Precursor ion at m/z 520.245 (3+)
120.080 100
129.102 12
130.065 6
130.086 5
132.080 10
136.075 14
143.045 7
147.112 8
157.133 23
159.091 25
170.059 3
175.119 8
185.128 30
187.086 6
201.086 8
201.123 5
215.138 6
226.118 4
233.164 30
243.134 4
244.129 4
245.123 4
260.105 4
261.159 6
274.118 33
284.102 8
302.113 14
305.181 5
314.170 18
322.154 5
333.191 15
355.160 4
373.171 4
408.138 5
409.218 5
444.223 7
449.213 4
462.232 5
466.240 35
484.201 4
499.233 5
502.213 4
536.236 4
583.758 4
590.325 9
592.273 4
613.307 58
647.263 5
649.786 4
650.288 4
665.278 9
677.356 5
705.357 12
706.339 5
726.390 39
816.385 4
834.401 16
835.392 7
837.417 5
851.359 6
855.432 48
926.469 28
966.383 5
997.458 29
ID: FLDWYEDKEWK - confident
Modified residues: none
Elemental formula: C76H99N15O21
Monoisotopic mass: 1557.7140 Da
Explained intensity: 41%
Bond coverage: 9 of 10
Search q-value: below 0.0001
From protein: NDUFA10 (MEDL_625, A0A8S3PP27)
Position in protein: 319-329
Residues whose order the peaks leave open: F1-L2
Fragment assignments: imm(F) = 120.080, y1-H2O = 129.102, y1-NH3 = 130.086, imm(Y) = 136.075, y1 = 147.112, imm(W) = 159.091, a2 = 233.164, b2 = 261.159, y2 = 333.191, int. EDK-H2O = 355.160, int. EDK = 373.171, int. YED = 408.138, y3-H2O = 444.223, y3 = 462.232, y7++ = 499.233, int. EDKE = 502.213, int. YEDK = 536.236, y8-NH3++ = 583.758, y4 = 590.325, y8++ = 592.273, y9++ = 649.786, y9++ M+1 = 650.288, y5 = 705.357, y6-H2O = 816.385, y6 = 834.401, y7 = 997.458

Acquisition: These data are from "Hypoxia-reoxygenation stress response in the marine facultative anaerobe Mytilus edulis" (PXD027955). Material from Mytilus edulis was analysed. Experimental condition: material: digestive gland mitochondria; extract: phosphoprotein enrichment; treatment: hypoxia-reoxygenation (10 min anoxia, 15 min reoxygenation). Cleavage enzyme: trypsin. Which instrument? Q Exactive.